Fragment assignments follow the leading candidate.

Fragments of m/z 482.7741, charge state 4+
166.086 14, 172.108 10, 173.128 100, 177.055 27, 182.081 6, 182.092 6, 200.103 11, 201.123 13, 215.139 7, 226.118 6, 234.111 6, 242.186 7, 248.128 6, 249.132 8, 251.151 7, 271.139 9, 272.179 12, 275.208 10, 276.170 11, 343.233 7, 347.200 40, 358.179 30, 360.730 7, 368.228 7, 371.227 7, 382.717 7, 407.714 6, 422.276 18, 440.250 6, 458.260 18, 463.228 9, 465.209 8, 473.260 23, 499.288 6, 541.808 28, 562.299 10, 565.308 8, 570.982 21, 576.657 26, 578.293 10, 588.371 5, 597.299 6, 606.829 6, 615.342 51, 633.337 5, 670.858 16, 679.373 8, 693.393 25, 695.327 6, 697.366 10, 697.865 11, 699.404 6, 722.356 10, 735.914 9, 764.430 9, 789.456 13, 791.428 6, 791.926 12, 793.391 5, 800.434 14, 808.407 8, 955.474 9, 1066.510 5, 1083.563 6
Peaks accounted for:
173.128	a2
201.123	b2
242.186	int(IK)
275.208	y2
276.170	int(FK)
371.227	int(IKE)
422.276	y3
440.250	b4-18
458.260	b4
499.288	int(KELQ)
541.808	y8^2
576.657	y13^3
606.829	y9-17^2
615.342	y9^2
670.858	y10-17^2
679.373	y10^2
697.366	b11^2
697.865	b11^2+i
699.404	b6
735.914	y11^2
791.428	y12-18^2
791.926	y12-17^2
800.434	y12^2
Proposed peptide: SIKELQFYRNNIFKK - 99%
PTMs: none; Theoretical neutral mass: 1927.0680 Da; Precursor error: -0.3 ppm; Bonds covered: 9 of 14; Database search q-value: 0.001; Protein match: Oligoribonuclease, mitochondrial (REXO2, Q9Y3B8); Measured neutral mass: 1927.067 Da

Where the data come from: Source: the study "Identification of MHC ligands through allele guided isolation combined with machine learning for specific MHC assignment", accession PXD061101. The specimen is from Homo sapiens. W6/32 immunoprecipitation of MHC class I from CHAPS lysates, TFA elution, split onto C18 Sep-Pak with 5/20/35/50% ACN or sequential elution, C18 desalting; nanoLC (EASY-nLC 1200, C18-AQ, 44 min) on Orbitrap Exploris 480 / Q Exactive, DDA. Recorded for this sample: strain: LP-1; material: cell line MHC class I immunopeptides; extract: sequential acetonitrile elution (mix). Keep in mind that nobody digested this sample with a protease before measuring it. Fragmented by HCD.